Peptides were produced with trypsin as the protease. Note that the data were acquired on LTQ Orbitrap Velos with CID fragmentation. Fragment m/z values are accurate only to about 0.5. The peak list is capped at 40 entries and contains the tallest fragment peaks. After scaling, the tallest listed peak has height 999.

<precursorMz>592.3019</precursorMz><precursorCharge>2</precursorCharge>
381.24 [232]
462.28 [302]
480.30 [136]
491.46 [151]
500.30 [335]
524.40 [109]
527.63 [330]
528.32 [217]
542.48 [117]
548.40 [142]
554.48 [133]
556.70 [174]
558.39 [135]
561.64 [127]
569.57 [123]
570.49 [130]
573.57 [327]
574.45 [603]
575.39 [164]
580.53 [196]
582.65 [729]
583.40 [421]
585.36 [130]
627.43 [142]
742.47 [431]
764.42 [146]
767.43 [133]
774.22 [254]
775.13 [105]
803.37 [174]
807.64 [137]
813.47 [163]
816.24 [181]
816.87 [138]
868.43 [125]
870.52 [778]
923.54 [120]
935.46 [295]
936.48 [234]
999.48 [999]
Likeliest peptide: ALEGADFVYAK
How sure: 0.99
Formula: C55H82N12O17
Precursor mass error: -2.4 ppm
Intensity explained: 41%
Bond coverage: 7 of 10
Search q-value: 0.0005
Measured neutral mass: 1182.589 Da
Order taken from the database: A1-L2, Y9-K11
Assigned peaks:
381.24 [232] <y3>
462.28 [302] <y4-H2O>
480.30 [136] <y4>
491.46 [151] <?>
500.30 [335] <y9^2>
524.40 [109] <?>
527.63 [330] <?>
528.32 [217] <?>
542.48 [117] <?>
548.40 [142] <?>
554.48 [133] <?>
556.70 [174] <?>
558.39 [135] <?>
561.64 [127] <?>
569.57 [123] <?>
570.49 [130] <?>
573.57 [327] <?>
574.45 [603] <?>
575.39 [164] <?>
580.53 [196] <?>
582.65 [729] <?>
583.40 [421] <precursor-H2O^2>
585.36 [130] <?>
627.43 [142] <y5>
742.47 [431] <y6>
764.42 [146] <?>
767.43 [133] <?>
774.22 [254] <?>
775.13 [105] <?>
803.37 [174] <b8>
807.64 [137] <?>
813.47 [163] <y7>
816.24 [181] <?>
816.87 [138] <?>
868.43 [125] <?>
870.52 [778] <y8>
923.54 [120] <?>
935.46 [295] <?>
936.48 [234] <?>
999.48 [999] <y9>